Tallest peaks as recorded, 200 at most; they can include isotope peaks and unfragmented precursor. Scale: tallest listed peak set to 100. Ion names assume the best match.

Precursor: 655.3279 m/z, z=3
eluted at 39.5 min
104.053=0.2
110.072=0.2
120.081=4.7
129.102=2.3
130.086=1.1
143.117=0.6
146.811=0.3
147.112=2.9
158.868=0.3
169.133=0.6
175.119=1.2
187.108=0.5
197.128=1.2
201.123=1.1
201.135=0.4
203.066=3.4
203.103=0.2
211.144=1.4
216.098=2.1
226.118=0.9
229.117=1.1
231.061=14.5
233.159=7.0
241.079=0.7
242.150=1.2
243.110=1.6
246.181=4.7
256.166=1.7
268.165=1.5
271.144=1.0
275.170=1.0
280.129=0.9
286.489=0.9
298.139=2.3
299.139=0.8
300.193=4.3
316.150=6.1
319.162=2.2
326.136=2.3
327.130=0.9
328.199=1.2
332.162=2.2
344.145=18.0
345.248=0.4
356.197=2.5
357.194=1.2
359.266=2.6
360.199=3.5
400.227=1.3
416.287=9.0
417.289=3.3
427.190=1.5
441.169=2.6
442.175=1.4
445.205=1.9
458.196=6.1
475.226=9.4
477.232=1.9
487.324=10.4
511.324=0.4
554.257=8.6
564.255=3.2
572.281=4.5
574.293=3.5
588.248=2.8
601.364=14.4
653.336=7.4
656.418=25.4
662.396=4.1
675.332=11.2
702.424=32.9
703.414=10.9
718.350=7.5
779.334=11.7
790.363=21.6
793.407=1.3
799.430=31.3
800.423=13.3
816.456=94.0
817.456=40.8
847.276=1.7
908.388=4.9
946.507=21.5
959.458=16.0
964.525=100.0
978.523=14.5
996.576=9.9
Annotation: 175.119 [y1]; 360.199 [y3]; 475.226 [y4]; 574.293 [y5]; 675.332 [y6]; 790.363 [y7]; 256.166 [b3]; 458.196 [y4-NH3]
Possible identities:
  IAAYSLQEQGLDTVDANR (prob. 90%)
Modified residues: none
Molecular formula: C83H134N24O31
Share of listed intensity explained: 9%
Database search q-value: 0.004
Protein's organism: Chlamydomonas reinhardtii
Likely interfering peptide: DDLFNTNAGIVK, charge 2, m/z 653.84; its peaks: 147.112 [y1]; 231.061 [b2]; 246.181 [y2]; 344.145 [b3]; 359.266 [y3]; 416.287 [y4]; 487.324 [y5]; 601.364 [y6]; 816.456 [y8]

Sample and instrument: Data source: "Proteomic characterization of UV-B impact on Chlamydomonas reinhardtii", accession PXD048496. The analysed material came from Chlamydomonas reinhardtii. Sample conditions: material: cells, membrane-enriched pellet; treatment: UV-B; time: 16 h; medium: High Salt Medium. Digest: trypsin. Recorded on Q Exactive HF.